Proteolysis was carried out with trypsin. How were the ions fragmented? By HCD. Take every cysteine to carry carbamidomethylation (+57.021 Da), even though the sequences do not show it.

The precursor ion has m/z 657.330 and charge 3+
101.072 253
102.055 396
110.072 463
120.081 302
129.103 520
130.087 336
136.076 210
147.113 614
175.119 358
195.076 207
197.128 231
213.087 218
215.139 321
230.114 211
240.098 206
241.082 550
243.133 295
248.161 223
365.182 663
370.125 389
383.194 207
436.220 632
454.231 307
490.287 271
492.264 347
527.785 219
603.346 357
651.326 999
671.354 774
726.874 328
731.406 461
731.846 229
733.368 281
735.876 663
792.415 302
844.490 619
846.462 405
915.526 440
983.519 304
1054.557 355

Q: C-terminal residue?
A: Lysine [K].

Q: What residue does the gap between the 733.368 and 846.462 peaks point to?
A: A gap of 113.094 fits leucine or isoleucine (L/I), residue mass 113.084.

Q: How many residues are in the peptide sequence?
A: Residues: 17.

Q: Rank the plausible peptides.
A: QEELESTVAHIQDLTEK [99%]

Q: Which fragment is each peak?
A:
101.072	a1
102.055	imm(E)
110.072	imm(H)
129.103	y1-H2O
130.087	y1-NH3
147.113	y1
197.128	internal LT-H2O
215.139	internal LT
230.114	a2
240.098	b2-H2O
241.082	b2-NH3
243.133	internal EL
370.125	b3-NH3
490.287	y4
492.264	y8^2
527.785	y9^2
651.326	precursor-H2O^3
671.354	y12^2
726.874	y13-H2O^2
731.846	b13-H2O^2
733.368	y6
735.876	y13^2
792.415	y14^2
846.462	y7
983.519	y8
1054.557	y9